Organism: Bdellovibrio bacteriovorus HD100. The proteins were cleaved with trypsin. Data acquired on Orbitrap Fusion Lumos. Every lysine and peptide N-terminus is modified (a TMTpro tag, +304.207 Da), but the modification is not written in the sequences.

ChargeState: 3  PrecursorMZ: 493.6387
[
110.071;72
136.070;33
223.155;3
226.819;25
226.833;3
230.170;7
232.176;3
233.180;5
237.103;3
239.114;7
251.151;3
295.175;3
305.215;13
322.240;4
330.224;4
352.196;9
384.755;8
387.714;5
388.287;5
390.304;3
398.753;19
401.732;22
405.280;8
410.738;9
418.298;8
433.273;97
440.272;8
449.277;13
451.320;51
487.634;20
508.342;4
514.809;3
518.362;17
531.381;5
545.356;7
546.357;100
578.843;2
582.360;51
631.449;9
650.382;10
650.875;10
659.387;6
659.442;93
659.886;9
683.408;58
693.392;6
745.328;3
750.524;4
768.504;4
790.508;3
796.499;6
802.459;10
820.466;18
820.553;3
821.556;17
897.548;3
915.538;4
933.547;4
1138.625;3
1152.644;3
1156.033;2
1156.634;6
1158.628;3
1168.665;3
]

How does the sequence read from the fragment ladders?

With a charge of 3+, the precursor at m/z 493.6387 amounts to 1477.894 Da as a neutral molecule.

Reading from the C-terminal end, the y series starts at water plus a proton (19.018):
y1 451.320: +432.302 = K(+304.21)
y2 582.360: +131.040 = M
y3 683.408: +101.048 = T
y4 820.466: +137.058 = H
y5 933.547: +113.081 = L/I
Last y -> MH+ (whole peptide): 545.35 = a gap that could be L/I + Q, after taking off the terminal +304.21

b ladder from the N-terminus, baseline proton = 1.007:
b1 433.273: +432.266 = Q with the terminal +304.21
b2 546.357: +113.084 = L/I
b3 659.442: +113.085 = L/I
b4 796.499: +137.057 = H
b5 897.548: +101.049 = T
How far from the last b ion to MH+ minus water? 563.34 = a gap that could be K(+304.21) + M

QILHTMK, calculated mass 1477.894 Da, is the peptide that was matched. The ladders do not distinguish L from I.

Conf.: confident, 99%
Explained peaks: 110.071 [Imm-H], 223.155 [internal-LH-CO], 239.114 [internal-HT], 251.151 [internal-LH], 305.215 [tag ion], 352.196 [internal-LHT], 398.753 [b4++], 401.732 [y4-H2O++], 405.280 [a1], 410.738 [y4++], 433.273 [b1], 440.272 [b5-H2O++], 449.277 [b5++], 451.320 [y1], 487.634 [precursor-H2O+++], 518.362 [a2], 546.357 [b2], 582.360 [y2], 631.449 [a3], 659.442 [b3], 683.408 [y3], 768.504 [a4], 796.499 [b4], 802.459 [y4-H2O], 820.466 [y4], 897.548 [b5], 915.538 [y5-H2O], 933.547 [y5]